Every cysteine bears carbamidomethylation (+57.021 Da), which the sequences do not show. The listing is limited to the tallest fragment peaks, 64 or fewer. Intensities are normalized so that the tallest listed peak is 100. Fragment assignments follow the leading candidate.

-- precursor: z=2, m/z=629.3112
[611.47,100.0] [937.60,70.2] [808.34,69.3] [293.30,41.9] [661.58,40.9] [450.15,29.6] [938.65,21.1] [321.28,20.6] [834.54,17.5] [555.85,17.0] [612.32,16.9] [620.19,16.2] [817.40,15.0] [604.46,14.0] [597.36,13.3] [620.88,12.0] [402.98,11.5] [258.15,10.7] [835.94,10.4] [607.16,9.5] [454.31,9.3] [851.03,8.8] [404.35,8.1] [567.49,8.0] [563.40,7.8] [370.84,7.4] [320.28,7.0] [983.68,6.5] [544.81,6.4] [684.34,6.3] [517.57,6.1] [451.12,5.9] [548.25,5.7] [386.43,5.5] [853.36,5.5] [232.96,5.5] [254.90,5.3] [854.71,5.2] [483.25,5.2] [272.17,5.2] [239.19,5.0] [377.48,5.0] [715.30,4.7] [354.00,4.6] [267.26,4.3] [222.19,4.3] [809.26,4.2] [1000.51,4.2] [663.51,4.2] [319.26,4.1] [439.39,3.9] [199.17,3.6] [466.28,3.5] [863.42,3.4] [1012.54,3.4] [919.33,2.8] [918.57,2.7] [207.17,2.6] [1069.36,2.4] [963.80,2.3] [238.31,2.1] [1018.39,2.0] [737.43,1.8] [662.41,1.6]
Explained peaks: 404.35: y3; 604.46: y5; 661.58: y6; 808.34: y7; 937.60: y8; 321.28: b2; 597.36: b4; 983.68: b8; 293.30: a2; 620.19: p-H2O^2+; 662.41: y6 13C; 809.26: y7 13C; 938.65: y8 13C
Candidate: [Delta:H(2)C(2)]-FFEFGSLEQK - low

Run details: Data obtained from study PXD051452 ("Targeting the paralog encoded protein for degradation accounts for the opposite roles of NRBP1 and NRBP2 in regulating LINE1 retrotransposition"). The sample was obtained from Homo sapiens. Sample conditions: strain: MCF-7; material: cells; extract: immunoprecipitate, in-gel trypsin digest. Proteins were cut into peptides with trypsin. Fragments were measured at unit resolution, so match them within 0.5 m/z.